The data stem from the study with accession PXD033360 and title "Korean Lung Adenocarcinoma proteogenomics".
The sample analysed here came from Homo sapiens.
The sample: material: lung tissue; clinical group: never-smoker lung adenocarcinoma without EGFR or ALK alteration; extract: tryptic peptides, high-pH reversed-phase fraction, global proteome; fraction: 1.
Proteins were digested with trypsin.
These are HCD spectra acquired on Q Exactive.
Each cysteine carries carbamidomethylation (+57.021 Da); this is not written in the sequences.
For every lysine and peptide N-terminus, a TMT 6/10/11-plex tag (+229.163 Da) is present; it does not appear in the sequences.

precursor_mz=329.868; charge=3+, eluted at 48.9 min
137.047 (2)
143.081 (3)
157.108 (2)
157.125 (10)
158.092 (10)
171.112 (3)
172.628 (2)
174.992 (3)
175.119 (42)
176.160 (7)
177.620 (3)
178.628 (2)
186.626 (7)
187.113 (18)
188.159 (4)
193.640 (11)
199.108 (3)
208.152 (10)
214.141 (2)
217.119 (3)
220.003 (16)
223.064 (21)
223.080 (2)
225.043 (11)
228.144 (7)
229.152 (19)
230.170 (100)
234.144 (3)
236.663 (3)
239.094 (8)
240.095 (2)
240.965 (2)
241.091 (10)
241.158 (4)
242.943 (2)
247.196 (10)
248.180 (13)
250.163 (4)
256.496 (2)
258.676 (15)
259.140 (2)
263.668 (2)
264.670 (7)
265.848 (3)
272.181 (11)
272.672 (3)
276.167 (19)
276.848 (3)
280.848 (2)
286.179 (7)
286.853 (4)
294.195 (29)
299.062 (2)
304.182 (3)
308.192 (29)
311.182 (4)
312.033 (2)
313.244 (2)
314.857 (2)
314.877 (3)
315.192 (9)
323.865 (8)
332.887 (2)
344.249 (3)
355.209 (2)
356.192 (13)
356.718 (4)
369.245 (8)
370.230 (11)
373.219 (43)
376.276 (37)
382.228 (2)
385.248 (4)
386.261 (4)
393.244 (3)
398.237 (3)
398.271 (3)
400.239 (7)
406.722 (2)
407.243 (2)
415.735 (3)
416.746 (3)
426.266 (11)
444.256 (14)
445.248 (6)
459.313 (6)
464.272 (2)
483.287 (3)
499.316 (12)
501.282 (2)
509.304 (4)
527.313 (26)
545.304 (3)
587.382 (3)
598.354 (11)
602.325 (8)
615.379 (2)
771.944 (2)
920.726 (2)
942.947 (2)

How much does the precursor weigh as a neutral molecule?
Taking the proton mass 1.00728 off the m/z and then multiplying by 3 gives 986.582 Da.

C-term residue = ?
R = arginine.

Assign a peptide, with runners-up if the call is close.
RGTAPTR
Estimated probability: 0.99

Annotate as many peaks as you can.
- y1-H2O+, 157.108
- y1-NH3+, 158.092
- y1+, 175.119
- y3++, 187.113
- b1++, 193.640
- cleaved tag, 230.170
- y2-NH3+, 259.140
- b3-H2O++, 263.668
- b3++, 272.672
- y2+, 276.167
- b4++, 308.192
- p-H2O+++, 323.865
- y3-H2O+, 355.209
- y3-NH3+, 356.192
- b5++, 356.718
- y3+, 373.219
- b6-H2O++, 398.237
- b6++, 407.243
- b2-NH3+, 426.266
- y4+, 444.256
- b3-NH3+, 527.313
- y5+, 545.304
- a4+, 587.382
- b4-NH3+, 598.354
- y6+, 602.325
- b4+, 615.379